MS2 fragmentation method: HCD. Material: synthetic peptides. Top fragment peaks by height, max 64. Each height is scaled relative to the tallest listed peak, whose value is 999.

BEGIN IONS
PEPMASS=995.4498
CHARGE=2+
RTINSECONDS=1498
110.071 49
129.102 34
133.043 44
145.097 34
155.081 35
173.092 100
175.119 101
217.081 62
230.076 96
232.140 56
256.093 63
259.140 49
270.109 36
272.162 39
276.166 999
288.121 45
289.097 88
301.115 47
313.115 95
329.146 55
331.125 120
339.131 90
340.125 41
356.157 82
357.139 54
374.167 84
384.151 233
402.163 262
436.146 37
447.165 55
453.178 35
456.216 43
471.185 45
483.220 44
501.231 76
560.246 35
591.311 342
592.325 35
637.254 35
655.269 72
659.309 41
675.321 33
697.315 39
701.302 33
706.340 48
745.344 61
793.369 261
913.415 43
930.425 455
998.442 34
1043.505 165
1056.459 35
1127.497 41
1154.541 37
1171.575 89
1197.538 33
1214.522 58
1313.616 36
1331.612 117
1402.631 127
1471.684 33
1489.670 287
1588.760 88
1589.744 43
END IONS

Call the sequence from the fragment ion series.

Neutral mass 1988.885 Da (precursor m/z 995.4498, 2+).

y series | from C-terminus | start H2O + H+ (19.018):
y1 175.119: +156.101 = R
y2 276.166: +101.047 = T
y(n) 591.311: +315.145 = residues left unassigned
y(n) 706.340: +115.029 = D
y(n) 793.369: +87.029 = S
y(n) 930.425: +137.056 = H
y(n) 1043.505: +113.080 = L/I
y(n) 1171.575: +128.070 = Q
y(n) 1331.612: +160.037 = C(+57.02)
y(n) 1402.631: +71.019 = A
y(n) 1489.670: +87.039 = S
From the last y ion to the intact peptide (MH+): 500.22 = residues left unassigned

Reading from the N-terminal end, the b series starts at a proton (1.007):
b(n) 230.076: +229.069 = tentatively D + N, order unknown
b(n) 331.125: +101.049 = T
b(n) 402.163: +71.038 = A
b(n) 501.231: +99.068 = V
b(n) 659.309: +158.078 = tentatively A + S, or G + T, order unknown
b(n) 1197.538: +538.229 = residues left unassigned

These singly charged ions give only part of the sequence: {229.069}TAVSAC(+57.02)QLHSD{315.145}TR. I and L are not distinguished.

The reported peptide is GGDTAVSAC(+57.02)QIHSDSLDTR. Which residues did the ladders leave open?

229.069: GGD, 229.070 by calculation
315.145: SLD, 315.143 by calculation
Whole peptide: calculated 1988.886 Da, measured 1988.885.

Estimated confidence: 0.99
Marked peaks:
ion	m/z
y1	175.119
y2	276.166
y5	591.311
y6	706.340
y7	793.369
y8	930.425
y9	1043.505
y10	1171.575
y11	1331.612
y12	1402.631
y13	1489.670
y13^2+	745.344
y14	1588.760
b3	230.076
b4	331.125
b5	402.163
b6	501.231
b8	659.309
b12	1197.538
y2-17	259.140
y3-17	374.167
y8-17	913.415
y10-17	1154.541
y11-18	1313.616
y13-18	1471.684
b4-18	313.115
b5-18	384.151
b6-18	483.220
int. TA-28	145.097
int. TA-18	155.081
int. TA	173.092
int. DT	217.081
int. DTA-18	270.109
int. TAV	272.162
int. DTA	288.121
int. C(+57.02)Q	289.097
int. HSD	340.125
int. SAC(+57.02)Q	447.165
immonium H	110.071
immonium C(cam)	133.043